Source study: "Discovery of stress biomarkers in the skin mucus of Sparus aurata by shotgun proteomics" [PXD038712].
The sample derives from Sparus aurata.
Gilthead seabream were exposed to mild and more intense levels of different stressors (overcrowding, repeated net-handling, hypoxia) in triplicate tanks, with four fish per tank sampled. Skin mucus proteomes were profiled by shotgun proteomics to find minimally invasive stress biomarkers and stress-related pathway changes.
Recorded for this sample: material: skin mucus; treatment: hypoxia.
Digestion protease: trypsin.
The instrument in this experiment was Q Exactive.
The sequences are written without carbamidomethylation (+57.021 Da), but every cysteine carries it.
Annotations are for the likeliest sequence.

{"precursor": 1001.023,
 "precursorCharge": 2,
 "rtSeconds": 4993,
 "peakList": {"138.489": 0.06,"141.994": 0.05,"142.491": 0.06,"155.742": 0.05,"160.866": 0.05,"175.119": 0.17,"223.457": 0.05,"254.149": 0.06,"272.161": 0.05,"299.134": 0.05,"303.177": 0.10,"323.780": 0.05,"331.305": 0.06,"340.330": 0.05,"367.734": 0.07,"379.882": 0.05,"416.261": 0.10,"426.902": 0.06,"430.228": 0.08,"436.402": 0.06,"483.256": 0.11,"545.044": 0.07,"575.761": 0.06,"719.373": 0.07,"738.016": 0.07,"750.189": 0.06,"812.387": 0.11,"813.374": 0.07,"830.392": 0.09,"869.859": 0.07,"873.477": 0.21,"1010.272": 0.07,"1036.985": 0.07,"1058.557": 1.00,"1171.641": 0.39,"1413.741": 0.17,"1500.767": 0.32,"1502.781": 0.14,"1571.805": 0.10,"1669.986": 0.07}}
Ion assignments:
m/z 175.12: y(1)
m/z 254.15: b(3)-18
m/z 272.16: b(3)
m/z 303.18: y(2)
m/z 416.26: y(3)
m/z 430.23: b(5)
m/z 483.26: b(6)-18
m/z 812.39: b(9)-18
m/z 813.37: b(9)-17
m/z 830.39: b(9)
m/z 873.48: y(7)
m/z 1058.56: y(10)
m/z 1171.64: y(11)
m/z 1413.74: y(13)
m/z 1500.77: y(14)
m/z 1571.81: y(15)
Putative peptide: TGLGTASNQIGGASEQLLQR - almost certain, 99%
PTMs: none | Calculated monoisotopic mass: 2000.0287 Da | Matched intensity: 67% | Backbone bonds with an ion: 10 of 19 | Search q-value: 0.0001 | Protein match: Perilipin (plin3, A0A671XBN6) | Protein positions: 262-281 | Species: Sparus aurata | Observed mass: 2000.031 Da | Residues whose order the peaks leave open: T1-L3, G4-T5, N8-Q9, G11-A13, S14-L17